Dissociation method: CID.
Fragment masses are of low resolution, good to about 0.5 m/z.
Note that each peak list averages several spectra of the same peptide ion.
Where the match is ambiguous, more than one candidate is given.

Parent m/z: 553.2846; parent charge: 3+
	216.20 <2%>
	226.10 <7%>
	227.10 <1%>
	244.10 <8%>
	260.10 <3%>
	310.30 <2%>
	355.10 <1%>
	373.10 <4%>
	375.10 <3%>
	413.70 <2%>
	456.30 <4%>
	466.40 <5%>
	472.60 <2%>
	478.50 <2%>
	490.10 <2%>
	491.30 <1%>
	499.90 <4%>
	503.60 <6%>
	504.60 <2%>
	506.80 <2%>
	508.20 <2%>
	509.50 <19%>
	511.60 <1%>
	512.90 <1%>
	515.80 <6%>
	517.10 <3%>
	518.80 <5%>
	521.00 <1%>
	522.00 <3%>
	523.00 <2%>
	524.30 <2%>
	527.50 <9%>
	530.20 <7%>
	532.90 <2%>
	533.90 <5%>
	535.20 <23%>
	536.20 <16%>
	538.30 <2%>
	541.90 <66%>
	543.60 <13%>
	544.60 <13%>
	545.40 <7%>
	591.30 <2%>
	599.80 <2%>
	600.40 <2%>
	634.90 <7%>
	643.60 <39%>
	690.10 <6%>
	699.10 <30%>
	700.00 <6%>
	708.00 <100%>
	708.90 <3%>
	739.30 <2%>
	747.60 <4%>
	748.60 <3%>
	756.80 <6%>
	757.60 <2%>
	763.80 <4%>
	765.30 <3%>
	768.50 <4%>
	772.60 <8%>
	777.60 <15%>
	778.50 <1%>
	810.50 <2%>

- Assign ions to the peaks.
  b2-H2O: 226.10
b2: 244.10
y2: 260.10
b3: 373.10
y4: 456.30
y13-H2O³⁺: 509.50
y10²⁺: 599.80
y11²⁺: 643.60
y12-H2O²⁺: 699.10
y12²⁺: 708.00
y13²⁺: 772.60

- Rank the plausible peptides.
  NEESNEENKKPVIK, 0.99